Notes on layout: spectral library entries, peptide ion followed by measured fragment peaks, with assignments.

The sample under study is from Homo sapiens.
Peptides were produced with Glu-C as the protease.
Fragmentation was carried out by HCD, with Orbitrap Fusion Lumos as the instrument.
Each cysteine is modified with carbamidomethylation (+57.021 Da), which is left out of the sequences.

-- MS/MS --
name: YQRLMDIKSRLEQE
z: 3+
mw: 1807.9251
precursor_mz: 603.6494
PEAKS
Mz 102.055 Int 30 "immonium E"
Mz 120.081 Int 89
Mz 129.102 Int 369
Mz 130.050 Int 44 "y1-H2O"
Mz 136.075 Int 87 "immonium Y"
Mz 148.060 Int 149 "y1"
Mz 177.102 Int 23
Mz 178.252 Int 37
Mz 183.149 Int 27
Mz 186.123 Int 27
Mz 201.123 Int 33 "int DI-CO"
Mz 228.134 Int 22
Mz 229.118 Int 33 "int DI"
Mz 241.082 Int 22
Mz 242.186 Int 29 "int IK"
Mz 258.108 Int 52 "y2-H2O"
Mz 259.092 Int 50 "y2-NH3"
Mz 276.119 Int 27 "y2"
Mz 308.682 Int 26
Mz 333.155 Int 26
Mz 343.161 Int 50
Mz 344.145 Int 25
Mz 404.194 Int 61 "b6++"
Mz 428.256 Int 50
Mz 436.728 Int 41 "y7-NH3++"
Mz 445.241 Int 119 "y7++"
Mz 446.740 Int 24
Mz 448.230 Int 25 "b3"
Mz 492.776 Int 35 "y8-H2O++"
Mz 493.270 Int 101 "y8-NH3++"
Mz 501.783 Int 365 "y8++"
Mz 512.280 Int 24
Mz 517.621 Int 39
Mz 549.292 Int 23 "y13+++"
Mz 554.631 Int 48
Mz 561.309 Int 27 "b4"
Mz 592.303 Int 31
Mz 597.647 Int 57 "precursor-H2O+++"
Mz 597.976 Int 166 "precursor-NH3+++"
Mz 614.323 Int 22
Mz 627.807 Int 42
Mz 674.347 Int 23 "y5"
Mz 675.335 Int 26 "b5-NH3"
Mz 676.335 Int 37
Mz 692.355 Int 26 "b5"
Mz 727.446 Int 36
Mz 735.396 Int 33
Mz 742.420 Int 29
Mz 743.368 Int 23 "y6-H2O"
Mz 744.355 Int 77 "y6-NH3"
Mz 753.416 Int 27
Mz 758.901 Int 22 "b12-NH3++"
Mz 759.407 Int 35 "y12++"
Mz 761.379 Int 395 "y6"
Mz 767.414 Int 141 "b12++"
Mz 774.401 Int 35
Mz 807.382 Int 999 "b6"
Mz 823.438 Int 34 "y13++"
Mz 831.444 Int 104 "b13++"
Mz 872.451 Int 39 "y7-NH3"
Mz 873.463 Int 40
Mz 889.474 Int 149 "y7"
Mz 920.466 Int 141 "b7"
Mz 940.520 Int 24
How sure: 99%

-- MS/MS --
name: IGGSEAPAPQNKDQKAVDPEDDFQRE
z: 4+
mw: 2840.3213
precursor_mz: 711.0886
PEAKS
Mz 110.071 Int 117
Mz 129.102 Int 323
Mz 141.102 Int 76 "int AP-CO"
Mz 143.118 Int 86 "a2"
Mz 148.061 Int 91 "y1"
Mz 169.097 Int 134 "int AP"
Mz 171.113 Int 219 "b2"
Mz 178.251 Int 183
Mz 178.261 Int 115
Mz 183.149 Int 67
Mz 202.083 Int 59 "int GGS"
Mz 235.093 Int 56
Mz 240.134 Int 79 "int APA"
Mz 256.093 Int 72
Mz 266.161 Int 64
Mz 270.109 Int 56 "int SEA-H2O"
Mz 288.119 Int 75 "int SEA"
Mz 310.152 Int 64
Mz 311.124 Int 65
Mz 313.115 Int 97
Mz 331.126 Int 66 "int GGSE"
Mz 384.152 Int 175
Mz 402.163 Int 118
Mz 438.247 Int 60
Mz 447.229 Int 61
Mz 456.234 Int 110
Mz 515.247 Int 61 "b6"
Mz 518.224 Int 184 "y8++"
Mz 562.789 Int 130
Mz 570.253 Int 57
Mz 579.290 Int 214 "y4"
Mz 646.836 Int 115
Mz 647.338 Int 121
Mz 682.352 Int 64
Mz 683.352 Int 76
Mz 694.317 Int 164 "y5"
Mz 705.034 Int 102
Mz 705.362 Int 292
Mz 720.340 Int 179 "y18+++"
Mz 740.868 Int 61
Mz 744.687 Int 73
Mz 776.369 Int 233 "y20+++"
Mz 800.048 Int 62 "y21+++"
Mz 800.384 Int 159 "y21+++ isotope"
Mz 809.343 Int 172 "y6"
Mz 814.405 Int 69
Mz 818.904 Int 80
Mz 843.390 Int 62
Mz 847.410 Int 128
Mz 891.417 Int 111 "b10-NH3"
Mz 904.421 Int 70
Mz 910.089 Int 229 "y25+++"
Mz 910.423 Int 453 "y15++"
Mz 1009.545 Int 64
Mz 1035.439 Int 999 "y8"
Mz 1080.007 Int 245 "y18++"
Mz 1115.522 Int 70 "y19++"
Mz 1124.577 Int 116
Mz 1150.465 Int 216 "y9"
Mz 1164.050 Int 366 "y20++"
Mz 1177.624 Int 65
Mz 1249.532 Int 115 "y10"
Mz 1292.661 Int 117
Mz 1320.570 Int 116 "y11"
How sure: 99%

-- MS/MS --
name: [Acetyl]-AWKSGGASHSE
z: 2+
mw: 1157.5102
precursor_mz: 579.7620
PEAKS
Mz 84.081 Int 109 "immonium K-NH3"
Mz 110.072 Int 377 "immonium H"
Mz 115.087 Int 67
Mz 129.103 Int 915
Mz 143.082 Int 60
Mz 148.061 Int 68 "y1"
Mz 159.092 Int 659 "immonium W"
Mz 169.097 Int 45
Mz 170.060 Int 53
Mz 178.255 Int 149
Mz 187.087 Int 114
Mz 225.099 Int 83 "int SH"
Mz 235.093 Int 141 "y2"
Mz 258.145 Int 41
Mz 270.161 Int 51
Mz 298.156 Int 274
Mz 300.134 Int 88 "b2"
Mz 315.182 Int 249 "int WK"
Mz 354.142 Int 54 "y3-H2O"
Mz 372.152 Int 198 "y3"
Mz 410.179 Int 36
Mz 421.194 Int 64 "y9-H2O++"
Mz 430.200 Int 217 "y9++"
Mz 439.718 Int 36
Mz 448.723 Int 150
Mz 453.716 Int 72 "b9-H2O++"
Mz 459.185 Int 88 "y4"
Mz 462.721 Int 189 "b9++"
Mz 469.217 Int 68
Mz 479.201 Int 60
Mz 486.210 Int 39
Mz 488.247 Int 81
Mz 492.240 Int 61
Mz 497.212 Int 125
Mz 497.250 Int 54 "b4-H2O"
Mz 500.728 Int 34
Mz 506.236 Int 157 "b10++"
Mz 506.985 Int 34
Mz 514.234 Int 58 "y10-H2O++"
Mz 515.261 Int 80 "b4"
Mz 523.240 Int 145 "y10++"
Mz 543.582 Int 44
Mz 556.249 Int 34
Mz 561.752 Int 34
Mz 566.233 Int 33
Mz 570.758 Int 220 "precursor-H2O++"
Mz 584.243 Int 100
Mz 587.243 Int 78 "y6"
Mz 625.306 Int 40
Mz 626.254 Int 66 "y7-H2O"
Mz 644.265 Int 273 "y7"
Mz 646.711 Int 34
Mz 666.725 Int 86
Mz 667.060 Int 87
Mz 674.327 Int 82
Mz 693.397 Int 60
Mz 695.275 Int 35
Mz 713.286 Int 237 "y8-H2O"
Mz 731.296 Int 999 "y8"
Mz 769.364 Int 95 "b8-H2O"
Mz 787.374 Int 72 "b8"
Mz 841.382 Int 47 "y9-H2O"
Mz 859.391 Int 298 "y9"
Mz 924.433 Int 40 "b9"
How sure: 99%

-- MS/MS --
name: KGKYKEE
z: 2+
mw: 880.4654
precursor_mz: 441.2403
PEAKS
Mz 84.045 Int 34 "immonium E-H2O"
Mz 84.081 Int 999 "immonium K-NH3"
Mz 85.065 Int 18
Mz 101.107 Int 40 "a1"
Mz 102.055 Int 69 "immonium E"
Mz 102.092 Int 15
Mz 112.076 Int 15
Mz 129.103 Int 614
Mz 130.050 Int 51 "y1-H2O"
Mz 136.076 Int 18 "immonium Y"
Mz 141.103 Int 20
Mz 148.061 Int 182 "y1"
Mz 168.113 Int 15 "b2-H2O"
Mz 169.097 Int 35 "b2-NH3"
Mz 178.257 Int 24
Mz 186.124 Int 96 "b2"
Mz 195.113 Int 17
Mz 240.135 Int 23
Mz 241.082 Int 75
Mz 247.145 Int 33
Mz 259.093 Int 186 "y2-H2O"
Mz 277.104 Int 29 "y2"
Mz 292.166 Int 173 "int KY"
Mz 294.679 Int 43 "b5-NH3++"
Mz 297.193 Int 25 "b3-NH3"
Mz 303.193 Int 13 "b5++"
Mz 314.219 Int 37 "b3"
Mz 331.177 Int 39
Mz 340.169 Int 14 "y5-NH3++"
Mz 345.203 Int 21
Mz 346.699 Int 15
Mz 348.683 Int 16 "y5++"
Mz 349.188 Int 65 "int GKY"
Mz 350.195 Int 82
Mz 353.717 Int 17
Mz 358.709 Int 49 "b6-H2O++"
Mz 359.202 Int 114 "b6-NH3++"
Mz 367.714 Int 76 "b6++"
Mz 368.208 Int 73
Mz 376.720 Int 65
Mz 377.192 Int 21 "y6++"
Mz 403.199 Int 14 "int YKE-H2O"
Mz 405.199 Int 129 "y3"
Mz 420.262 Int 20 "int KYK"
Mz 421.209 Int 38 "int YKE"
Mz 423.723 Int 52
Mz 424.218 Int 57
Mz 432.235 Int 64 "precursor-H2O++"
Mz 432.728 Int 411 "precursor-NH3++"
Mz 459.272 Int 48 "b4-H2O"
Mz 460.257 Int 32 "b4-NH3"
Mz 477.283 Int 125 "b4"
Mz 531.294 Int 15
Mz 568.262 Int 127 "y4"
Mz 588.315 Int 130
Mz 605.378 Int 62 "b5"
Mz 606.326 Int 111
Mz 624.336 Int 19
Mz 696.358 Int 82 "y5"
Mz 716.410 Int 31 "b6-H2O"
Mz 734.420 Int 30 "b6"
Mz 735.368 Int 51 "y6-H2O"
Mz 752.430 Int 21
Mz 753.378 Int 421 "y6"
How sure: 99%

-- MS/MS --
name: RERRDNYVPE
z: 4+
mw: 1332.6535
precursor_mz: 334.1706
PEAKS
Mz 102.055 Int 37 "immonium E"
Mz 106.050 Int 23
Mz 110.071 Int 92
Mz 112.087 Int 17 "immonium R-NH3"
Mz 115.087 Int 17
Mz 120.081 Int 88
Mz 129.102 Int 253
Mz 130.050 Int 66 "y1-H2O"
Mz 136.076 Int 169 "immonium Y"
Mz 148.061 Int 67 "y1"
Mz 173.129 Int 149
Mz 178.255 Int 74
Mz 186.124 Int 25
Mz 199.180 Int 17
Mz 201.124 Int 20
Mz 207.113 Int 17
Mz 209.103 Int 42
Mz 214.470 Int 70
Mz 217.137 Int 22
Mz 227.103 Int 44 "y2-H2O"
Mz 238.465 Int 492 "b5+++"
Mz 245.114 Int 45 "y2"
Mz 250.119 Int 20
Mz 252.813 Int 29
Mz 267.164 Int 28
Mz 267.665 Int 43
Mz 270.672 Int 28
Mz 270.804 Int 53
Mz 276.480 Int 609 "b6+++"
Mz 282.169 Int 53
Mz 292.992 Int 21
Mz 299.075 Int 62
Mz 299.681 Int 26 "b4++"
Mz 315.178 Int 35
Mz 315.828 Int 19
Mz 316.176 Int 36
Mz 317.154 Int 23
Mz 321.503 Int 999
Mz 330.506 Int 40
Mz 330.835 Int 131 "b7+++"
Mz 348.681 Int 60 "b5-NH3++"
Mz 354.525 Int 312
Mz 357.195 Int 40 "b5++"
Mz 360.235 Int 32
Mz 363.215 Int 32
Mz 363.858 Int 21 "b8+++"
Mz 405.703 Int 117 "b6-NH3++"
Mz 414.216 Int 120 "b6++"
Mz 444.257 Int 25
Mz 449.215 Int 22
Mz 452.228 Int 17
Mz 460.738 Int 24
Mz 462.246 Int 29
Mz 462.283 Int 24
Mz 466.241 Int 142
Mz 473.237 Int 103
Mz 481.750 Int 170
Mz 487.235 Int 41 "b7-NH3++"
Mz 495.747 Int 72 "b7++"
Mz 501.760 Int 20
Mz 522.771 Int 29
Mz 533.321 Int 21
Mz 546.325 Int 23
Mz 565.310 Int 104
How sure: 99%